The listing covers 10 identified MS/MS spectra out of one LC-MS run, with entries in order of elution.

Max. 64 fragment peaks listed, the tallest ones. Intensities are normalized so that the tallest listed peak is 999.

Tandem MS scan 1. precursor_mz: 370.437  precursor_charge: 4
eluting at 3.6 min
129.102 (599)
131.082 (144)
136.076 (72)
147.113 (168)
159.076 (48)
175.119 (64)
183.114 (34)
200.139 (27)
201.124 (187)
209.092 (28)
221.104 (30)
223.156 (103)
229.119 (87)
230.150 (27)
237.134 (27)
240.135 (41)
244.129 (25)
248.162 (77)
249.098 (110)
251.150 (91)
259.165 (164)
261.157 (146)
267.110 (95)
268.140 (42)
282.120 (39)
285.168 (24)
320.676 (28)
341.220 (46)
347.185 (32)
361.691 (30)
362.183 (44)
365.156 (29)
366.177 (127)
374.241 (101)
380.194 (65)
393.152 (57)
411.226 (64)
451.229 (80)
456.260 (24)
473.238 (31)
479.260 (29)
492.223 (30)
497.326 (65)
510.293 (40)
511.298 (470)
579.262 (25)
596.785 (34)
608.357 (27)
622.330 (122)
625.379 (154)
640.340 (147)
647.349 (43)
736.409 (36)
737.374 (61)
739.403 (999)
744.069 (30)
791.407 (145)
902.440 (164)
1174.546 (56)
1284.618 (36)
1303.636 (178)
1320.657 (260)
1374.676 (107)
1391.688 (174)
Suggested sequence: SAKEGSQGSHVYTK - confident, 99%
Mods: none | Calculated monoisotopic mass: 1477.7161 Da | Matched intensity: 40% | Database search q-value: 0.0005
Assignments: 129.102 (y1-H2O), 131.082 (a2), 136.076 (immonium Y), 147.113 (y1), 159.076 (b2), 230.150 (y2-H2O), 248.162 (y2), 282.120 (int GSH), 366.177 (prec-NH3⁴⁺), 411.226 (y3), 451.229 (y8-H2O²⁺), 473.238 (b5), 510.293 (y4), 596.785 (y11²⁺), 647.349 (y5), 791.407 (y7), 902.440 (y8-NH3), 1174.546 (y11-H2O), 1303.636 (y12-NH3), 1320.657 (y12), 1374.676 (y13-NH3), 1391.688 (y13)

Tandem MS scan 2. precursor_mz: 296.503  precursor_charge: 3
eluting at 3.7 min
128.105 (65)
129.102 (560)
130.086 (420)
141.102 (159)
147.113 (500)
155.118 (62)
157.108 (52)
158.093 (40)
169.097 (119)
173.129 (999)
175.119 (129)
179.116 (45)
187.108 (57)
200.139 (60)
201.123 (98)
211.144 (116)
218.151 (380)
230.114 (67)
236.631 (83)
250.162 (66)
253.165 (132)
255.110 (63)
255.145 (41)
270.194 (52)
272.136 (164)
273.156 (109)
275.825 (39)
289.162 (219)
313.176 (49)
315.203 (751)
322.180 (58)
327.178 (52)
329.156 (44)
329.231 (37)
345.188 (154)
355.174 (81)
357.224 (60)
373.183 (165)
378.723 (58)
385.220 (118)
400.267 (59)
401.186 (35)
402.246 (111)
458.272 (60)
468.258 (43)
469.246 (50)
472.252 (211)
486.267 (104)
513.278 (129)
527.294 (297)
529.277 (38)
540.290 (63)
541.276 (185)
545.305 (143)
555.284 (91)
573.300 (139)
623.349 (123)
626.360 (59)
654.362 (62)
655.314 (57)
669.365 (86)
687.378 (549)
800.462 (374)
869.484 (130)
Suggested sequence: SIRDTPAK - confident, 99%
Mods: none | Calculated monoisotopic mass: 886.4872 Da | Matched intensity: 67% | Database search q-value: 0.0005
Assignments: 129.102 (y1-H2O), 130.086 (y1-NH3), 141.102 (int PA-CO), 147.113 (y1), 169.097 (int PA), 173.129 (a2), 179.116 (b3²⁺), 200.139 (y2-H2O), 201.123 (b2), 218.151 (y2), 236.631 (b4²⁺), 270.194 (int IR), 272.136 (int RD), 315.203 (y3), 329.231 (a3), 355.174 (int RDT-H2O), 357.224 (b3), 373.183 (int RDT), 385.220 (int IRD), 472.252 (b4), 486.267 (int IRDT), 545.305 (a5), 555.284 (b5-H2O), 573.300 (b5), 669.365 (y6-H2O), 687.378 (y6), 800.462 (y7)

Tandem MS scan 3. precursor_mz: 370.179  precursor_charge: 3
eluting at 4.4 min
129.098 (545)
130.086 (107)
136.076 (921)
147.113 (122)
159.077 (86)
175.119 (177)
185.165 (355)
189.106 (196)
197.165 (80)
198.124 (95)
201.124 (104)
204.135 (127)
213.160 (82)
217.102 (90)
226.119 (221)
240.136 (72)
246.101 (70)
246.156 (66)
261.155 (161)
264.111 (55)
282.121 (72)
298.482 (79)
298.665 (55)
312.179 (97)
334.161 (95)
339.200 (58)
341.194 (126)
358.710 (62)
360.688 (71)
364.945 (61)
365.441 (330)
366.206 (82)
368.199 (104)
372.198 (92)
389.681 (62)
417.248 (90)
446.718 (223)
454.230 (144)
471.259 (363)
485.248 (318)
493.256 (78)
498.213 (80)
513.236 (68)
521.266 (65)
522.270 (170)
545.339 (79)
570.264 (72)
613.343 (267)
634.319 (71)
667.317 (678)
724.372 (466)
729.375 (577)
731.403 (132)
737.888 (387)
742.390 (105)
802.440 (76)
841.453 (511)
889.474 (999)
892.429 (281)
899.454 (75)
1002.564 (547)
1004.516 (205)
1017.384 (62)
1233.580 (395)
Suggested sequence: ICPQPEEHR - confident, 99%
Mods: none | Calculated monoisotopic mass: 1107.5131 Da | Matched intensity: 15% | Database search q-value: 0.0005
Assignments: 175.119 (y1), 189.106 (a2), 217.102 (b2), 312.179 (y2), 334.161 (y5²⁺), 389.681 (y6-NH3²⁺), 446.718 (y7²⁺), 570.264 (y4), 667.317 (y5), 892.429 (y7)
Likely also present: KINDYVEKGSHGK (4+, m/z 369.45): 147.113 (y1), 204.135 (y2), 341.194 (y3), 471.259 (b4), 485.248 (y5), 613.343 (y6), 634.319 (b5), 742.390 (y7), 841.453 (y8), 1004.516 (y9), 1233.580 (y11)

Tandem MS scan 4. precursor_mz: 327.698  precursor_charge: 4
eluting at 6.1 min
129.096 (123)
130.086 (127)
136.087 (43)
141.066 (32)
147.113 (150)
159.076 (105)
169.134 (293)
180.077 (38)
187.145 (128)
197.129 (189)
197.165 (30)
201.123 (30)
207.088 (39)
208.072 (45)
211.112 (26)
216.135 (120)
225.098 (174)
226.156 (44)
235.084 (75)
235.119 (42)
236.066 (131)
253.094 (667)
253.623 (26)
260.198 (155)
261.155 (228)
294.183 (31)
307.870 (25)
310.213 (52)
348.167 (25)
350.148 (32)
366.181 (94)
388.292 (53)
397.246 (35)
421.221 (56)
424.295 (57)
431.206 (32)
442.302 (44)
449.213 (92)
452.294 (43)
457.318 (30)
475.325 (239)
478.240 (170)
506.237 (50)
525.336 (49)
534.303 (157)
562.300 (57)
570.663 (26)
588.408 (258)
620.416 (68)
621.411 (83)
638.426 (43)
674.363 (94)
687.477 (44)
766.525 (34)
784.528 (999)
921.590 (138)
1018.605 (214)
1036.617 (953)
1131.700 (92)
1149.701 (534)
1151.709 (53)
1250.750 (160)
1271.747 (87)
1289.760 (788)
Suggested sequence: GTIDHPVLSKLK - confident, 99%
Mods: none | Calculated monoisotopic mass: 1306.7609 Da | Matched intensity: 70% | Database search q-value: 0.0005
Assignments: 130.086 (y1-NH3), 141.066 (b2-H2O), 147.113 (y1), 159.076 (b2), 169.134 (int PV-CO), 197.129 (int PV), 201.123 (int LS), 216.135 (int SK), 225.098 (int DH-CO), 235.119 (int HP), 253.094 (int DH), 253.623 (b5-H2O²⁺), 260.198 (y2), 307.870 (y8³⁺), 310.213 (int PVL), 350.148 (int DHP), 366.181 (int IDH), 388.292 (y3), 397.246 (int PVLS), 442.302 (int LSKL), 449.213 (int DHPV), 452.294 (y8-H2O²⁺), 457.318 (y4-H2O), 475.325 (y4), 506.237 (b5-H2O), 588.408 (y5), 638.426 (int PVLSKL), 687.477 (y6), 766.525 (y7-H2O), 784.528 (y7), 921.590 (y8), 1018.605 (y9-H2O), 1036.617 (y9), 1131.700 (y10-H2O), 1149.701 (y10), 1250.750 (y11)

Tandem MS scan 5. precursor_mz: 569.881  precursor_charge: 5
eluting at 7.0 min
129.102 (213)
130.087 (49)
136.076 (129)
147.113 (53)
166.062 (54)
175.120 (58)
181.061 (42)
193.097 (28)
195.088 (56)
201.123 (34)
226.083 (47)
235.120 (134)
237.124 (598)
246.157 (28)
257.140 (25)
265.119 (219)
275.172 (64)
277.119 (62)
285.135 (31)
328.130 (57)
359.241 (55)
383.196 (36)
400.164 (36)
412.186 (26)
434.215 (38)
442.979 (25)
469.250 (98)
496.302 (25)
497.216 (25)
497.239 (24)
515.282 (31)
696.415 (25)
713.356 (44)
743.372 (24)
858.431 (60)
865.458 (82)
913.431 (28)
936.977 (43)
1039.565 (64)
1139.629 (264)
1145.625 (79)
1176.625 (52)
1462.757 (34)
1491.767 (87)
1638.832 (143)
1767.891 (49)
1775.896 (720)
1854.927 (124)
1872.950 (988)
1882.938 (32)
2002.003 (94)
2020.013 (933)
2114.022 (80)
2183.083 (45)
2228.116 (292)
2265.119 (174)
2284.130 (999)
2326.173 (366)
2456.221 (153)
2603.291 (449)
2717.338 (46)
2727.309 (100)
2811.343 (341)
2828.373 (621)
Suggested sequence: ENFEVLCKDGTRKPVTDAENCHLAR - probable, 90%
Mods: none | Calculated monoisotopic mass: 2844.3647 Da | Matched intensity: 8% | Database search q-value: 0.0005
Assignments: 175.120 (y1), 226.083 (b2-H2O), 246.157 (y2), 359.241 (y3), 496.302 (y4), 713.356 (y6), 913.431 (y8), 1767.891 (y16), 1882.938 (y17), 2114.022 (y19), 2326.173 (y21)

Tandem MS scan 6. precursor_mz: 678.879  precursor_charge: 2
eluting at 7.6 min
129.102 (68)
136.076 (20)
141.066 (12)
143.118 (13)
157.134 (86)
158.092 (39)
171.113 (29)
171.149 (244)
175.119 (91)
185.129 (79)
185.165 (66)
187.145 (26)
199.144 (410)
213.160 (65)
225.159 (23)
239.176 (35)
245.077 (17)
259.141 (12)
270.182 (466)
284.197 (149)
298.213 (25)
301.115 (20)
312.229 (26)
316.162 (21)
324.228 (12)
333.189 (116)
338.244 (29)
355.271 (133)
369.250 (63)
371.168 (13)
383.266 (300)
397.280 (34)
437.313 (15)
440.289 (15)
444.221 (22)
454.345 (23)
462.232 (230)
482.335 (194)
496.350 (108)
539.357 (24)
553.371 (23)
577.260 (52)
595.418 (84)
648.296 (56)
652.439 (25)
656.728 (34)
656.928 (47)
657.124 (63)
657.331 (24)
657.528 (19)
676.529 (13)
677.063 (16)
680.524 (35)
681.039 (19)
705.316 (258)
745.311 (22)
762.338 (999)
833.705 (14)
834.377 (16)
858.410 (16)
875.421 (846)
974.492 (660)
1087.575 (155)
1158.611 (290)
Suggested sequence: VVAIVLGGADEGTR - confident, 99%
Mods: none | Calculated monoisotopic mass: 1355.7409 Da | Matched intensity: 88% | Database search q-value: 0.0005
Assignments: 143.118 (int VA-CO), 157.134 (int AI-CO), 158.092 (y1-NH3), 171.113 (int VA), 171.149 (a2), 175.119 (y1), 185.129 (int AI), 185.165 (int IV-CO), 199.144 (b2), 213.160 (int IV), 245.077 (int DE), 259.141 (y2-NH3), 270.182 (b3), 284.197 (int VAI), 301.115 (int GGAD), 316.162 (y3-NH3), 333.189 (y3), 355.271 (a4), 383.266 (b4), 397.280 (int AIVL), 444.221 (y4-H2O), 462.232 (y4), 482.335 (b5), 577.260 (y5), 595.418 (b6), 648.296 (y6), 652.439 (b7), 705.316 (y7), 745.311 (y8-NH3), 762.338 (y8), 875.421 (y9), 974.492 (y10), 1087.575 (y11), 1158.611 (y12)

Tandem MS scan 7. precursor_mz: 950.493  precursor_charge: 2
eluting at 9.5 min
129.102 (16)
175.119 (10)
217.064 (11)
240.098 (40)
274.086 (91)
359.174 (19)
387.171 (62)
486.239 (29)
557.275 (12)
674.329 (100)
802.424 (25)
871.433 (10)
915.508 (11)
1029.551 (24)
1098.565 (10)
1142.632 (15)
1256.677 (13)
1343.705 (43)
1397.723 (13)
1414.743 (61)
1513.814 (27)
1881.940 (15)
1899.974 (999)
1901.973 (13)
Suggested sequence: [Acetyl]-ACGLVASNLNLKPGECLR - confident, 99%
Mods: acetylation on the N-terminus | Calculated monoisotopic mass: 1898.9706 Da | Matched intensity: 95% | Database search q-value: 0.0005
Assignments: 175.119 (y1), 217.064 (b2), 274.086 (b3), 359.174 (a4), 387.171 (b4), 486.239 (b5), 557.275 (b6), 674.329 (y6), 802.424 (y7), 871.433 (b9), 915.508 (y8), 1029.551 (y9), 1098.565 (b11), 1142.632 (y10), 1256.677 (y11), 1343.705 (y12), 1397.723 (y13-NH3), 1414.743 (y13), 1513.814 (y14), 1899.974 (prec)

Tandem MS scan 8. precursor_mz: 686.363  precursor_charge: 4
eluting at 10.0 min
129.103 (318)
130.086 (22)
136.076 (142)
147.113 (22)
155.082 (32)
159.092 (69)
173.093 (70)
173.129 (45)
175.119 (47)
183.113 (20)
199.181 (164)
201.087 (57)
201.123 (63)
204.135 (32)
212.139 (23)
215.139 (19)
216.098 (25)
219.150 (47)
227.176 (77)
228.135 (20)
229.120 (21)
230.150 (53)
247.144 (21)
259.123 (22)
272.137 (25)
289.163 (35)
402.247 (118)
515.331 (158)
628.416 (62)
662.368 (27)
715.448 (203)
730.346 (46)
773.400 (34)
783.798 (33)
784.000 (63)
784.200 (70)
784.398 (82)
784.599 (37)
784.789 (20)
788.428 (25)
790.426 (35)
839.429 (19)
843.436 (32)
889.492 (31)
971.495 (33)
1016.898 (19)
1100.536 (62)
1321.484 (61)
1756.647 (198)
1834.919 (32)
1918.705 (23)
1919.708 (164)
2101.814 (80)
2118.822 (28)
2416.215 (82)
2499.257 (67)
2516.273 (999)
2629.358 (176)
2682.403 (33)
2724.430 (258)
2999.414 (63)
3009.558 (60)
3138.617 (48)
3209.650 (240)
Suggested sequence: ILTGNSRVDLQEINNWVQAQMKGK - probable, 90%
Mods: none | Calculated monoisotopic mass: 2741.4283 Da | Matched intensity: 39% | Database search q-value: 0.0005
Assignments: 129.103 (y1-H2O), 130.086 (y1-NH3), 147.113 (y1), 159.092 (immonium W), 199.181 (a2), 204.135 (y2), 227.176 (b2), 662.368 (y6), 773.400 (y13²⁺), 790.426 (y7), 839.429 (y22³⁺), 889.492 (y8), 2499.257 (y22-NH3), 2516.273 (y22), 2629.358 (y23)

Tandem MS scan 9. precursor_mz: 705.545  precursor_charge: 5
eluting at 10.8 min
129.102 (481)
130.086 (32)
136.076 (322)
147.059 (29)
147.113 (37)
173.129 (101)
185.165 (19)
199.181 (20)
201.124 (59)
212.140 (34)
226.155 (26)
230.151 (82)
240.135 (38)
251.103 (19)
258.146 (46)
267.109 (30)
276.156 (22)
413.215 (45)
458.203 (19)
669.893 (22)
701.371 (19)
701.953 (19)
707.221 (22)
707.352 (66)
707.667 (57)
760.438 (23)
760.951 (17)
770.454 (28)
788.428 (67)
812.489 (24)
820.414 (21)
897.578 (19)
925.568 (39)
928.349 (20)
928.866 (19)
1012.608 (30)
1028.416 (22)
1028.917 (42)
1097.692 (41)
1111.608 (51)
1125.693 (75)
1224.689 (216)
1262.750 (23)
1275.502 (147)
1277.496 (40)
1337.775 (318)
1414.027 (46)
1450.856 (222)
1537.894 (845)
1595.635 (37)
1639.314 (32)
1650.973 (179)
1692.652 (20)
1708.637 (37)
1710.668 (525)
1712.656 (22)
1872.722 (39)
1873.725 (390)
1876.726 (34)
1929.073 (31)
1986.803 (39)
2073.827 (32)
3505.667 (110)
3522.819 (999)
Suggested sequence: CCTKPESERMPCTEDYLSLILNRLCVLHEK - probable, 90%
Mods: none | Calculated monoisotopic mass: 3522.6802 Da | Matched intensity: 65% | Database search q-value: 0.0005
Assignments: 129.102 (y1-H2O), 130.086 (y1-NH3), 136.076 (immonium Y), 147.113 (y1), 173.129 (int LS-CO), 201.124 (int LS), 212.140 (int TK-H2O), 226.155 (int KP), 230.151 (int TK), 258.146 (y2-H2O), 267.109 (int HE), 276.156 (y2), 413.215 (y3), 760.438 (y13-H2O²⁺), 1028.416 (b18-H2O²⁺), 1028.917 (b18-NH3²⁺), 1111.608 (y9), 1224.689 (y10), 1337.775 (y11), 1450.856 (y12), 1537.894 (y13), 1595.635 (b14), 1650.973 (y14), 1692.652 (b15-H2O), 1710.668 (b15), 1873.725 (b16), 1929.073 (y16), 1986.803 (b17), 2073.827 (b18)

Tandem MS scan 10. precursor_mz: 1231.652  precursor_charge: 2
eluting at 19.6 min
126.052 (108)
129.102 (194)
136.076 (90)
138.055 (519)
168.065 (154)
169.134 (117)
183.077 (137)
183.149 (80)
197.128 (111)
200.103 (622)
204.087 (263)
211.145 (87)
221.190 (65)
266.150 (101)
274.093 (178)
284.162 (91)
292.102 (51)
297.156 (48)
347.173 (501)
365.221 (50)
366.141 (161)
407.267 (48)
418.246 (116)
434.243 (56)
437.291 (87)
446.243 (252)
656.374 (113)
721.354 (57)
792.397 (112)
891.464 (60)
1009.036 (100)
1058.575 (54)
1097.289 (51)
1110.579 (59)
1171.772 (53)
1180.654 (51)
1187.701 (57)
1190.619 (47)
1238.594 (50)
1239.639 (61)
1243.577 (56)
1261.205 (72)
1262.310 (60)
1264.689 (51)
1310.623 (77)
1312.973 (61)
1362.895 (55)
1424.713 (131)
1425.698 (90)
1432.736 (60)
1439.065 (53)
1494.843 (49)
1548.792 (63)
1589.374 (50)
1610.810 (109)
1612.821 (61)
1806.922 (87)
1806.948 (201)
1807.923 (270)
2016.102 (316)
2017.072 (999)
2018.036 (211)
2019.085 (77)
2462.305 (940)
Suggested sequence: AQFVPLPVSVSVEFAVAATDCIAK - probable, 90%
Mods: none | Calculated monoisotopic mass: 2461.2927 Da | Matched intensity: 52% | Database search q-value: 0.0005
Assignments: 129.102 (y1-H2O), 183.077 (b2-NH3), 200.103 (b2), 266.150 (int PVS-H2O), 284.162 (int PVS), 347.173 (b3), 407.267 (int VPLP), 418.246 (a4), 434.243 (y4), 446.243 (b4), 656.374 (b6), 721.354 (y7), 792.397 (y8), 891.464 (y9), 1009.036 (y20²⁺), 1058.575 (y21²⁺), 1238.594 (y12), 1424.713 (y14), 1610.810 (y16), 1806.922 (y18), 2017.072 (y20), 2462.305 (prec)

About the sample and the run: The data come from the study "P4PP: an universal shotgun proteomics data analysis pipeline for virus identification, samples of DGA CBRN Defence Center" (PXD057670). Culture supernatant lysed in LDS buffer with beta-mercaptoethanol, heated, sonicated, bead-disrupted; proteins bound to Sera-Mag beads (SP3), ethanol-washed, on-bead trypsin digestion 15 min at 50°C; LC-MS/MS on Q Exactive. Experimental condition: strain: Vero; material: cell culture supernatant; extract: SP3 bead-based trypsin digest. Proteins were cut into peptides with trypsin. Acquisition was done on Q Exactive.